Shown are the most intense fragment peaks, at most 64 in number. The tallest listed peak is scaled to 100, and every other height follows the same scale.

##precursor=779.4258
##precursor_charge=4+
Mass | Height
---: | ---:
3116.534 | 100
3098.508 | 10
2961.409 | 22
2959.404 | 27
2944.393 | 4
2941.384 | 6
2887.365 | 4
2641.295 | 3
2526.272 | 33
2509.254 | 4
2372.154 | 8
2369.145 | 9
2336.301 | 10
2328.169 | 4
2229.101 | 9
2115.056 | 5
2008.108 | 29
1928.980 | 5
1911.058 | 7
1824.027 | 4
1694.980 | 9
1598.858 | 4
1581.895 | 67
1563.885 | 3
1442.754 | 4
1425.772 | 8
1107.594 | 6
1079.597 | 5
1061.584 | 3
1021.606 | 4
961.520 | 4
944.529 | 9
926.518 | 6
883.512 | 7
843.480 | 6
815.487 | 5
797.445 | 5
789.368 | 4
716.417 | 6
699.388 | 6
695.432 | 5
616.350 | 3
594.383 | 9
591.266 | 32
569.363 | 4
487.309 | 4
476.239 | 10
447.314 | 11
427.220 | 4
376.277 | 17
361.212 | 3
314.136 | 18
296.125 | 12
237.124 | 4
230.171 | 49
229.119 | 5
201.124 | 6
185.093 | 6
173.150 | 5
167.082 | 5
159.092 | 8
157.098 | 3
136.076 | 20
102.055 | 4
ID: VEEK[+229.1629]GATYPSEIPK[+229.1629]EDSTTFAK[+229.1629], probability 0.99
Chemical formula: C131[13C]12H227N28[15N]3O45; Source protein: LIM domain only protein 7 (LMO7, Q8WWI1); Residues: 831-852; Measured neutral mass: 3113.674 Da; Order taken from the database: V1-E2, E3-A6, P13-D16, S17-T18
Ions assigned:
immonium E	102.055
immonium Y	136.076
a2	201.124
b2	229.119
intact tag	230.171
int(PSE-H2O)	296.125
int(PSE)	314.136
y1	376.277
int(PSEI)	427.220
y2	447.314
y3	594.383
int(EEK[+229.1629])	616.350
y4	695.432
int(PK[+229.1629]ED)	699.388
a6	815.487
b6	843.480
y6	883.512
b7-H2O	926.518
b7	944.529
a8	1079.597
b8	1107.594
y10-H2O	1563.885
y10	1581.895
y11	1694.980
y12	1824.027
y13	1911.058
y14	2008.108

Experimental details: Taxonomy: Homo sapiens. The digestion used trypsin. Source instrument: Q Exactive HF-X. The software merged each recognised isotope cluster into one peak at charge 1.